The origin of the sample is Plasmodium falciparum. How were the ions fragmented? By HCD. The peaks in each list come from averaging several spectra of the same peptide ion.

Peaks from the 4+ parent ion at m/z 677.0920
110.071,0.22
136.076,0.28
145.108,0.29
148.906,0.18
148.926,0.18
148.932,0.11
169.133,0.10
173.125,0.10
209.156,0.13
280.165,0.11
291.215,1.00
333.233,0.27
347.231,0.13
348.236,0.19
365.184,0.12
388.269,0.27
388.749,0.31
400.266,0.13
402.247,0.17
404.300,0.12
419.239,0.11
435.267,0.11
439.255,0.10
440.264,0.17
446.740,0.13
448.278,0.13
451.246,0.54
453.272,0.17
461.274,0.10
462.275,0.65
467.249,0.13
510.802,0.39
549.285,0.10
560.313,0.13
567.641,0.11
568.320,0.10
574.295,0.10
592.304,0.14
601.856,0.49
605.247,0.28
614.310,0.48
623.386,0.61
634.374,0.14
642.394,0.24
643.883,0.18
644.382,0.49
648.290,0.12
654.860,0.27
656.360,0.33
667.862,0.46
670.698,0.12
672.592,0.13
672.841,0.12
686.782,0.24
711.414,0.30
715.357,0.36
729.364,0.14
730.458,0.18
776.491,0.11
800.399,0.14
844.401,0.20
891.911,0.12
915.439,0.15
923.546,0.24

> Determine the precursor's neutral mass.
Subtract 1.00728 from the m/z and multiply the result by 4: 2704.339 Da.

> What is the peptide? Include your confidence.
(+144.10)-K(+144.10)LYTEPVTLHC(+57.02)C(+57.02)AETYC(+57.02)K(+144.10)
How sure: 0.99

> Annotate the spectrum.
| m/z | ion |
|---|---|
| 291.215 | y1 |
| 451.246 | y2 |
| 614.310 | y3 |
| 715.357 | y4 |
| 844.401 | y5 |
| 915.439 | y6 |
| 686.782 | y9 2+ |
| 891.911 | y13 2+ |
| 209.156 | b1 2+ |
| 347.231 | b3 2+ |
| 923.546 | b5 |
| 462.275 | b5 2+ |
| 510.802 | b6 2+ |
| 776.491 | b4-H2O |
| 388.749 | b4-H2O 2+ |
| 453.272 | b5-H2O 2+ |
| 601.856 | b8-H2O 2+ |
| 672.592 | precursor-H2O 4+ |
| 672.841 | precursor-NH3 4+ |
| 110.071 | H immonium |
| 136.076 | Y immonium |
| 145.108 | intact tag |

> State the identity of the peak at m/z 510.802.
That's b6 2+ at m/z 510.802, in other words the first 6 residues (KLYTEP), charge 2+.